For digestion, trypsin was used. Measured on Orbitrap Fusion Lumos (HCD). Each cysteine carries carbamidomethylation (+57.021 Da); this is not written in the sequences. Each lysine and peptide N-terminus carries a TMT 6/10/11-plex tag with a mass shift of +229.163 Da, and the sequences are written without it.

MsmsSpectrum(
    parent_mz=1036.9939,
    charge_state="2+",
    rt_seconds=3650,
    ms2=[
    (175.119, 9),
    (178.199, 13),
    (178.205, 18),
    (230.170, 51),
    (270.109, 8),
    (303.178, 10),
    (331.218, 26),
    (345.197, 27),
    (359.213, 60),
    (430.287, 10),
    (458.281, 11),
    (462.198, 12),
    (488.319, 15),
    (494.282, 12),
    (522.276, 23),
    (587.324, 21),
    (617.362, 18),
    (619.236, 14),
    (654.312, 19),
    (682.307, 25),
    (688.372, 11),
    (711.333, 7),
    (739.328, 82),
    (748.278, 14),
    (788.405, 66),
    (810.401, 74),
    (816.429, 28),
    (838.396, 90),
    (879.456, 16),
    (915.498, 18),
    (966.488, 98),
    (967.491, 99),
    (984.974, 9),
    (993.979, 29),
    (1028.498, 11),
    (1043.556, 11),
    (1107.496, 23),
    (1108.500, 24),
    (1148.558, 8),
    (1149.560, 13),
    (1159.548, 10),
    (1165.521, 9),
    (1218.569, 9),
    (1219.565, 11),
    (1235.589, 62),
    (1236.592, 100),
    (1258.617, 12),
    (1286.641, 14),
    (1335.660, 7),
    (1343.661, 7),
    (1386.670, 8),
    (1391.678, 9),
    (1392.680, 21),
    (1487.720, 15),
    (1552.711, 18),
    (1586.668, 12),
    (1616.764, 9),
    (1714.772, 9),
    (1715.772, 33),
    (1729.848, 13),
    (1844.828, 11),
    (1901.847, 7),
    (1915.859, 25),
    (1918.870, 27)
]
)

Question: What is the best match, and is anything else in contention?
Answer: EYCGVPGDGYEELIRS (99%)

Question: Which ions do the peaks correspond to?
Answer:
ion	m/z
whole tag	230.170
internal-PGD	270.109
a1	331.218
b1	359.213
y4	488.319
a2	494.282
b2	522.276
y5	617.362
internal-PGDGYE	619.236
a3	654.312
b3	682.307
a4	711.333
b4	739.328
a5	810.401
b5	838.396
y8	966.488
y8 isotope	967.491
b8	1107.496
b8 isotope	1108.500
y11-NH3	1218.569
y11-NH3 isotope	1219.565
y11	1235.589
y13	1391.678
y15	1714.772
Likely also present: DIETQVQQDGLWEAGR (2+, m/z 1037.52): y1 175.119, y3 303.178, b2 458.281, b3 587.324, b4 688.372, y7 788.405, b5 816.429, b6 915.498, b7 1043.556, y10 1159.548, y11 1258.617, b9 1286.641, b10 1343.661, y12 1386.670, y13 1487.720, y14 1616.764, y15 1729.848